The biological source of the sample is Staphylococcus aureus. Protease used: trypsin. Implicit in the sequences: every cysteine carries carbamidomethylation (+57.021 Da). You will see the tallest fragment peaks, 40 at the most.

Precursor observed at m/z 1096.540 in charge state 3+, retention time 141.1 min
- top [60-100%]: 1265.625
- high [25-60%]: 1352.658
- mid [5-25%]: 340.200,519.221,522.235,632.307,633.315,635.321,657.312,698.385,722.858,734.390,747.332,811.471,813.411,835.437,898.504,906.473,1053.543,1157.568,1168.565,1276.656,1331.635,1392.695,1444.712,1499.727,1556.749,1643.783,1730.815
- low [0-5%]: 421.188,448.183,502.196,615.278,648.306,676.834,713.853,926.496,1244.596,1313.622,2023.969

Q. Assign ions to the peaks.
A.
421.188	y3 +MDR
522.235	y4 +T
635.321	y5 +I
734.390	y6 +V
835.437	y7 +T
906.473	y8 +A
1053.543	y9 +F
1168.565	y10 +D
1265.625	y11 +P
633.315	y11(2+)
1352.658	y12 +S
676.834	y12(2+)
1499.727	y13 +F
1556.749	y14 +G
1643.783	y15 +S
1730.815	y16 +S
519.221	b5
632.307	b6 +L
747.332	b7 +D
1157.568	b11
1244.596	b12 +S
1331.635	b13 +S
1444.712	b14 +L
722.858	b14(2+)
502.196	b5-NH3
615.278	b6-NH3
1313.622	b13-H2O
657.312	b13-H2O(2+)
713.853	b14-H2O(2+)
340.200	internal PNK
448.183	internal ADNF

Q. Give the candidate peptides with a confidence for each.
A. AADNFLDPNKASSLLSSGFSPDFATVITMDR, probability 99%

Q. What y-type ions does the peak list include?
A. y3, y4, y5, y6, y7, y8, y9, y10, y11, y12, y13, y14, y15 and y16.